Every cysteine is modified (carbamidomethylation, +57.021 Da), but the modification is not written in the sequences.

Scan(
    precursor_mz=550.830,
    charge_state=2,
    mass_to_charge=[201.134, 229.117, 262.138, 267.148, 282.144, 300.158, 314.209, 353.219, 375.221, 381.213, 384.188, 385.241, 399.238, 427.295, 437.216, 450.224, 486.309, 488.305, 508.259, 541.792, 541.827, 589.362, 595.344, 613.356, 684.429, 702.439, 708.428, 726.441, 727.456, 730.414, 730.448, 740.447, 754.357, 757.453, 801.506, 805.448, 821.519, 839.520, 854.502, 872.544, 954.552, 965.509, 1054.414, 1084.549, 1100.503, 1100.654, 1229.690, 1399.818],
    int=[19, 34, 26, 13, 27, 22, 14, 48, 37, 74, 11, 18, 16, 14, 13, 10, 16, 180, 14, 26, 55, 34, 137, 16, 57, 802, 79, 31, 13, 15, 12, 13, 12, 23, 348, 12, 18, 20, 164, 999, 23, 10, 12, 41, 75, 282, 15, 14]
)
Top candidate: EVAVK[hydroxyisobutyryl]IIDK
Probability: 90%
Could also be: none
PTMs: hydroxyisobutyrylation on K5
Explained intensity: 84%
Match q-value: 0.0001
Order taken from the database: none
Fragment assignments: b(2) = 229.117; y(2) = 262.138; b(3)-H2O = 282.144; b(3) = 300.158; internal VK[hydroxyisobutyryl] = 314.209; y(3) = 375.221; b(4)-H2O = 381.213; internal AVK[hydroxyisobutyryl] = 385.241; y(8)^2 = 486.309; y(4) = 488.305; parent-H2O^2 = 541.827; b(5)-H2O = 595.344; b(5) = 613.356; y(5)-H2O = 684.429; y(5) = 702.439; b(6)-H2O = 708.428; b(6) = 726.441; y(6) = 801.506; b(7)-H2O = 821.519; b(7) = 839.520; y(7) = 872.544; b(8) = 954.552; parent = 1100.654

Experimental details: Species of origin: Mus musculus. The study asks whether protein lactylation drives the transition from acute kidney injury to chronic kidney disease in mice. Severe and moderate ischemic AKI models (35 or 25 min bilateral renal ischemia) were compared, and the lactylome of kidney tissue was profiled over time after injury. Sample details: material: kidney. Enzyme used for proteolysis: trypsin. MS instrument: timsTOF Pro. Where isotope peaks gave a fragment's charge, it was converted to its singly charged m/z.